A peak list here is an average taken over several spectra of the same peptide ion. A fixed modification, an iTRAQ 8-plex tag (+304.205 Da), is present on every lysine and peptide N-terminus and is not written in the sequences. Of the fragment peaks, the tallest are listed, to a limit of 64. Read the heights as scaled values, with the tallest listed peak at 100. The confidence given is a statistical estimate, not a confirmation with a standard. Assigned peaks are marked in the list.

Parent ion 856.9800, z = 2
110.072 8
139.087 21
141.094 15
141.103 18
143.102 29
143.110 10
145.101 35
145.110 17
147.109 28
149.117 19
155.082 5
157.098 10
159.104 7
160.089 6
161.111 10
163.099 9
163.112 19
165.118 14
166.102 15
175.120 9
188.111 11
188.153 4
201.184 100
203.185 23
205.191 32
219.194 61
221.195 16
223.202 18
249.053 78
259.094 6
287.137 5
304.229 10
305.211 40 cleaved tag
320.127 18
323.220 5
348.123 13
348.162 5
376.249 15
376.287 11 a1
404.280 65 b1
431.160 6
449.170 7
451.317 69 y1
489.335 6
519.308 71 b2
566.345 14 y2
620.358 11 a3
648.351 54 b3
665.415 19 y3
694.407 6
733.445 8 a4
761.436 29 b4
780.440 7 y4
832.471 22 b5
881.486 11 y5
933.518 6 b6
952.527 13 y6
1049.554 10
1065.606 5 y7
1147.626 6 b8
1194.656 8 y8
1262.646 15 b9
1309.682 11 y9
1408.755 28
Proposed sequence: VDEIATDVDK
Match confidence: very strong, 99%
Modifications: only the fixed ones
Explained intensity: 39%
Protein match: Aspartate carbamoyltransferase catalytic subunit (pyrB, P0A786)
Protein positions: 271-280
Residues the ladder does not order: none

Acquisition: Organism(s): Escherichia coli. Peptide fragmentation: HCD.